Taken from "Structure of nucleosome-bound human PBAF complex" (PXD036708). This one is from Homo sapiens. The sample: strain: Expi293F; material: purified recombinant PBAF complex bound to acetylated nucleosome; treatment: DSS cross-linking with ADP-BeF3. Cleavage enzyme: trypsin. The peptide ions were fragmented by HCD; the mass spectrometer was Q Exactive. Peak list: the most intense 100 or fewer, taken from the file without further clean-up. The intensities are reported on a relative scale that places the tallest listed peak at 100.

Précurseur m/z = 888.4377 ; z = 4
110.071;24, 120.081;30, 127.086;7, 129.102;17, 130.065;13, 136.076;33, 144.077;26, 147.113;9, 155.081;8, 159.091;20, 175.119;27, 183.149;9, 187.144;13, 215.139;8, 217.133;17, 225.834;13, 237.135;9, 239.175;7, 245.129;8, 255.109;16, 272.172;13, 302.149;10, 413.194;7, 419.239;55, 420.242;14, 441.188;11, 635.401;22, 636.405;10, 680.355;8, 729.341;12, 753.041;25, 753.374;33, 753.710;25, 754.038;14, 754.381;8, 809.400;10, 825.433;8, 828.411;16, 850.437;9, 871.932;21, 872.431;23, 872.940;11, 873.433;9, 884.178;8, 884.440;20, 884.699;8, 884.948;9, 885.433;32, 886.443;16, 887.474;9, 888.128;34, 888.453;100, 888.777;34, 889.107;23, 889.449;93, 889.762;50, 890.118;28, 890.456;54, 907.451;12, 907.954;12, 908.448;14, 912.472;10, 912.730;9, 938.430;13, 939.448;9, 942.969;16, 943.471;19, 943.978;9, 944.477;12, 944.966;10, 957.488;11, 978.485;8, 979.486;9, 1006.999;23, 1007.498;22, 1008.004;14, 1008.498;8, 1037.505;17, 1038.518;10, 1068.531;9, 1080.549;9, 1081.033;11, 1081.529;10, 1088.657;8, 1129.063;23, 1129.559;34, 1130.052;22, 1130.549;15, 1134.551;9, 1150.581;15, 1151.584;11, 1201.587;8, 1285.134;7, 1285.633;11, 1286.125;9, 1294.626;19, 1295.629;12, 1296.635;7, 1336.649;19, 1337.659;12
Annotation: 419.239 y3 | 1129.559 y21(2+) 13C | 753.374 y21(3+) 13C | 885.433 b9 | 120.081 F immonium | 175.119 y1 | 753.041 y21(3+) | 753.710 y21(3+) 13C2 | 1006.999 y19(2+) | 872.431 y15(2+) 13C | 1129.063 y21(2+) | 1007.498 y19(2+) 13C | 1130.052 y21(2+) 13C2 | 871.932 y15(2+) | 1294.626 b14 | 943.471 y17(2+) 13C | 886.443 b9 13C | 942.969 y17(2+) | 828.411 b8 | 1150.581 b12 | 1130.549 y21(2+) 13C3 | 1008.004 y19(2+) 13C2 | 908.448 y16(2+) 13C2 | 420.242 y3 13C | 754.038 y21(3+) 13C3 | 1295.629 b14 13C | 907.954 y16(2+) 13C | 729.341 b7 | 907.451 y16(2+) | 944.477 y17(2+) 13C3 | 872.940 y15(2+) 13C2 | 1285.633 y25(2+) 13C | 1151.584 b12 13C | 302.149 int(PFG) | 1080.549 y20(2+) | 1286.125 y25(2+) 13C2 | 873.433 y15(2+) 13C3 | 943.978 y17(2+) 13C2 | 978.485 y18(2+) | 884.178 p-NH3(4+) | 1008.498 y19(2+) 13C3 | 1285.134 y25(2+) | 1296.635 b14 13C2
Proposed peptides: {"MPMAGLQVGPPAGSPFGAAAPLRPGMPPTMMDPFR": "90%"}
Chemical formula: C158H248N42O41S5 | Error: +0.0 ppm | Matched intensity: 42% | Bond coverage: 14 of 34 | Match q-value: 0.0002 | Protein match: SWI/SNF-related matrix-associated actin-dependent regulator of chromatin subfamily D member 2 (SMARCD2, Q92925) | Location: 82-116 | Stretches of unproven order: M1-Q7, P11-A12, G13-S14, P21-D32, P33-F34